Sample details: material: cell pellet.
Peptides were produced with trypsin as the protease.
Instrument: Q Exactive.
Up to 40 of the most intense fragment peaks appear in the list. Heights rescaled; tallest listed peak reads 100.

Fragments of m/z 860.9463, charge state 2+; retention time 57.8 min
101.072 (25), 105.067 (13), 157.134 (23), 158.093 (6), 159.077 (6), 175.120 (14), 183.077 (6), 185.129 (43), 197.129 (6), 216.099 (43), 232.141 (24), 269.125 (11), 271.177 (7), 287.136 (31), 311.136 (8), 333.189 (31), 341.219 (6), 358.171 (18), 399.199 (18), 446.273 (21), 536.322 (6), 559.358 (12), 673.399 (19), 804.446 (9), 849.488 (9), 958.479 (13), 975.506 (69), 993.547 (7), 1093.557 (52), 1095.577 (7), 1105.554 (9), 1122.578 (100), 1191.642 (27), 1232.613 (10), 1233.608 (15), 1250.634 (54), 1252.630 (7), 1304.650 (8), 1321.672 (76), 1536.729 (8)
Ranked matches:
#1 IASQAQFNGMNLLTGR 99%
PTMs: none
Elemental formula: C73H121N23O23S
Calculated mass: 1719.8726 Da
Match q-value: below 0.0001
Stretches of unproven order: I1-A2, S3-Q4, N8-G9
Interpreted peaks: y10 = 1122.578, y12 = 1321.672, y9 = 975.506, y11 = 1250.634, b2 = 185.129, SQ internal = 216.099, y3 = 333.189, ASQ internal = 287.136, Imm-Q = 101.072, y2 = 232.141, a2 = 157.134, y4 = 446.273, y6 = 673.399, ASQA internal = 358.171, y11-NH3 = 1233.608, y1 = 175.120, y9-NH3 = 958.479, y5 = 559.358, ASQ-H2O internal = 269.125, y11-H2O = 1232.613, y7 = 804.446, y10-NH3 = 1105.554, y12-NH3 = 1304.650, y1-NH3 = 158.093, NLL internal = 341.219, AS internal = 159.077